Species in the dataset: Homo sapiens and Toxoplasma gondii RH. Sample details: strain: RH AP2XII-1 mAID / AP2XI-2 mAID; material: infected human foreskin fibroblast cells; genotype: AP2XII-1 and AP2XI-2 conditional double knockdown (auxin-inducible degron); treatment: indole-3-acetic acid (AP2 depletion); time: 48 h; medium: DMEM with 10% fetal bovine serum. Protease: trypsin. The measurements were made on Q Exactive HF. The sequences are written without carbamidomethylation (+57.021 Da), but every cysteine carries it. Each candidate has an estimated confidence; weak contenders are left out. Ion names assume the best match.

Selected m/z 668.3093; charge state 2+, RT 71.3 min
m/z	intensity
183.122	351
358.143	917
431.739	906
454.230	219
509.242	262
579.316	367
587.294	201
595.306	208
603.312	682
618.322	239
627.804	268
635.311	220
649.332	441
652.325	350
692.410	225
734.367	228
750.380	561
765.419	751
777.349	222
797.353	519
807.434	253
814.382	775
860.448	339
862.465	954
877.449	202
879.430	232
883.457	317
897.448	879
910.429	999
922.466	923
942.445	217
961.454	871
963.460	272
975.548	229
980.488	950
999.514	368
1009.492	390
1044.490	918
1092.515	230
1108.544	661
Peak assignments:
mz,ion
509.242,y4
814.382,y7 +FSA
961.454,y8 +F
603.312,y6-CH4SO
750.380,y7-CH4SO
797.353,y7-NH3
897.448,y8-CH4SO
358.143,b3-NH3
910.429,b8-H2O
Candidate peptides:
1. QVM[Oxidation]FFSATM[Oxidation]NK: 90%
Modified residues: oxidation on M3 and oxidation on M9 | Chemical formula: C58H90N14O18S2 | Theoretical neutral mass: 1334.5999 Da | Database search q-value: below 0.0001 | Observed mass: 1334.604 Da